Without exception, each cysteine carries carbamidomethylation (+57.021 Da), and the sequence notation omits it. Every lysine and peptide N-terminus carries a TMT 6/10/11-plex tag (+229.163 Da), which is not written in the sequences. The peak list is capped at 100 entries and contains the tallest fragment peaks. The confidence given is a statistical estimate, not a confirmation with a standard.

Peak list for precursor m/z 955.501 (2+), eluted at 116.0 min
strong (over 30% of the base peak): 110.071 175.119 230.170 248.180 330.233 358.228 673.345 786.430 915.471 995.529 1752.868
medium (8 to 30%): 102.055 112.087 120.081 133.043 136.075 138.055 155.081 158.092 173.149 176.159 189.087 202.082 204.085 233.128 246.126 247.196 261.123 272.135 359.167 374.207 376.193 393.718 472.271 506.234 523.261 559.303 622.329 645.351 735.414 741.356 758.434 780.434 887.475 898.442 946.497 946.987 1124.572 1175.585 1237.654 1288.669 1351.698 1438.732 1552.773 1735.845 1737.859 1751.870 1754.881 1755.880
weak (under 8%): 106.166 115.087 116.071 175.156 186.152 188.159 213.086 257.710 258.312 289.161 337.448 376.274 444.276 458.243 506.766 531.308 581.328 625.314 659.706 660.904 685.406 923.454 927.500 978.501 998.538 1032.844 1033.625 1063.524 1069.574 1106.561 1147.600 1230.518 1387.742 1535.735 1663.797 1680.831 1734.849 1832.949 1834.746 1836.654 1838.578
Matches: {"QNSNIEPYLVFSNR": 0.99}
Chemical formula: C82[13C]4H133N22[15N]O26 | Calculated mass: 1908.9897 Da | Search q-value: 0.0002 | Measured neutral mass: 1908.987 Da | Order not shown by the fragments: P7-Y8
Peak annotations:
102.06,imm(E)
112.09,imm(R-NH3)
120.08,imm(F)
136.08,imm(Y)
158.09,y1-NH3
175.12,y1
202.08,internal NS
230.17,whole tag
233.13,internal PY-CO
261.12,internal PY
272.14,y2-NH3
289.16,y2
330.23,a1
358.23,b1
359.17,y3-NH3
374.21,internal PYL
376.19,y3
444.28,a2
472.27,b2
506.23,y4-NH3
523.26,y4
531.31,a3
559.30,b3
622.33,y5
645.35,a4
673.35,b4
735.41,y6
758.43,a5
786.43,b5
887.48,a6
898.44,b6-NH3
915.47,b6
946.50,parent-H2O^2
946.99,parent-NH3^2
978.50,y8-NH3
995.53,y8
1106.56,y9-H2O
1124.57,y9
1147.60,a8
1175.59,b8
1237.65,y10
1288.67,b9
1351.70,y11
1387.74,b10
1438.73,y12
1535.74,y13-NH3
1552.77,y13

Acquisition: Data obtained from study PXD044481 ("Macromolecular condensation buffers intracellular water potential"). The analysed material came from Mus musculus. Lysis in urea, Lys-C/trypsin digestion, TMT10plex labelling, pooled, basic pH reverse-phase fractionation into 18 fractions, nanoLC-MS/MS on Q Exactive Plus, data-dependent acquisition. Sample conditions: material: primary lung fibroblasts; tmt channels: control, hypoosmotic, hyperosmotic, low temperature, high temperature (duplicates) mixed in one run. Peptides were produced with trypsin as the protease. Fragmentation by HCD.